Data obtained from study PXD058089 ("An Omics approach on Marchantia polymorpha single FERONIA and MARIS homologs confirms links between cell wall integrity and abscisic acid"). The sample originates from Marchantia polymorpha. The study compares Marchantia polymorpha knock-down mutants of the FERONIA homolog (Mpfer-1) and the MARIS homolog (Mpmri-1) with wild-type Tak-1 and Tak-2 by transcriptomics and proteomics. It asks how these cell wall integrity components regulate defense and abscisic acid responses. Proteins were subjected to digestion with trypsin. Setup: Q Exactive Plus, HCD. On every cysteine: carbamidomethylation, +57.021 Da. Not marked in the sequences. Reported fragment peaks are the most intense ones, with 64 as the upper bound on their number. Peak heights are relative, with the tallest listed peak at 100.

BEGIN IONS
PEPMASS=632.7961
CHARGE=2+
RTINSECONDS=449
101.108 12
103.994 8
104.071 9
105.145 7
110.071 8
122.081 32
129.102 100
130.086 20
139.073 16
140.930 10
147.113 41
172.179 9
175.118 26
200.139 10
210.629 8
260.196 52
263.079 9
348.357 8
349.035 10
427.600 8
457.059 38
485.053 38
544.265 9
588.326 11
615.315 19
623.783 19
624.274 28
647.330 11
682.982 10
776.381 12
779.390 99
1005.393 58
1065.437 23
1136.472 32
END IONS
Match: KACEEQSGDLK (confidence 99%)
Monoisotopic mass: 1263.5765 Da; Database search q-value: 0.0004; Protein: formate--tetrahydrofolate ligase (Mp_7g15390, A0AAF6BZV5); Position in protein: 503-513; Species: Marchantia polymorpha; Residues whose order the peaks leave open: C3-E4, Q6-D9
What each peak is: 101.108 = a1 | 129.102 = y1-H2O | 130.086 = y1-NH3 | 147.113 = y1 | 200.139 = b2 | 260.196 = y2 | 623.783 = precursor-H2O^2+ | 624.274 = precursor-NH3^2+ | 647.330 = y6 | 776.381 = y7 | 1005.393 = b9 | 1065.437 = y9 | 1136.472 = y10